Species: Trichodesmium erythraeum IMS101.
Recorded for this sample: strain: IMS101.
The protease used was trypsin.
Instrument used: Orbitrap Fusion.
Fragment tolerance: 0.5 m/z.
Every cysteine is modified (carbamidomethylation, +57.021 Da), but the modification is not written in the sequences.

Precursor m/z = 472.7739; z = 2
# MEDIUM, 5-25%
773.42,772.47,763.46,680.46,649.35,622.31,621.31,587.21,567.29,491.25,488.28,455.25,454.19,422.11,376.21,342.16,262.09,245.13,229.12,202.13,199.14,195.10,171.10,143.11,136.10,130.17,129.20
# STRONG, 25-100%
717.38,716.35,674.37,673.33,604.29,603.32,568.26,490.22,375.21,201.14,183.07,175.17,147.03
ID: EVLIDISR
Probability: 0.99
PTMs: none
Formula: C41H73N11O14
Calculated mass: 943.5338 Da
Error: -0.6 ppm
Intensity explained: 55%
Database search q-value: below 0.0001
Protein match: Glycosyl transferase, family 2 (Tery_3238, Q10ZH1)
Location: 66-73
Precursor neutral mass: 943.533 Da
Assignments: y1 (175.17), a2 (201.14), b2 (229.12), y2-NH3 (245.13), y2 (262.09), b3 (342.16), y3 (375.21), y3+i (376.21), y4 (490.22), y4+i (491.25), y5 (603.32), y5+i (604.29), y6 (716.35), y6+i (717.38)